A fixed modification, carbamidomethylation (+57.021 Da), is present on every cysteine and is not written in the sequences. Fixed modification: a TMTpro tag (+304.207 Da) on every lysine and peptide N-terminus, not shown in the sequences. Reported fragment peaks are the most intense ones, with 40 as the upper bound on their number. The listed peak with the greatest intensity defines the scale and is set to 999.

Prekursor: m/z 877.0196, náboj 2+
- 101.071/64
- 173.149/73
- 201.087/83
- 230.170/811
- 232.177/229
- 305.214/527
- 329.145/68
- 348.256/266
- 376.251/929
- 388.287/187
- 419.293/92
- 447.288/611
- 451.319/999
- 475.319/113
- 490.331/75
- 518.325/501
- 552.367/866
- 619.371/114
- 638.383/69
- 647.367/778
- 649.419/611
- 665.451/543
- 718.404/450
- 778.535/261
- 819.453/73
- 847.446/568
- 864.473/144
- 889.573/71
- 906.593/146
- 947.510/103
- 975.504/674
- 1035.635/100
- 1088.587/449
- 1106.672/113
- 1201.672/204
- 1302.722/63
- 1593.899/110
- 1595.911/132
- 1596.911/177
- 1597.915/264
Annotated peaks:
451.319	y1+
376.251	b1+
552.367	y2+
647.367	b4+
975.504	b7+
447.288	b2+
847.446	b6+
665.451	y3+
305.214	cleaved tag
518.325	b3+
718.404	b5+
1088.587	b8+
348.256	a1+
778.535	y4+
1201.672	b9+
906.593	y5+
619.371	a4+
1106.672	y7+
947.510	a7+
1035.635	y6+
419.293	a2+
201.087	internal AE
490.331	a3+
819.453	a6+
889.573	y5-NH3+
329.145	internal AEQ
101.071	Q immonium
1302.722	b10+
Proposed sequence: AAAEAEQLLTK [99%]
Modifications: only the fixed ones | Explained intensity: 77% | Residues whose order the peaks leave open: none

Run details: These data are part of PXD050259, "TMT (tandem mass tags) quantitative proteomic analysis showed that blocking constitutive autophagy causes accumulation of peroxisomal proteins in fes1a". Material from Arabidopsis thaliana was analysed. Sample conditions: material: seedlings; medium: MS solid medium. Proteins were digested with trypsin. MS/MS on Q Exactive HF, fragmentation by HCD.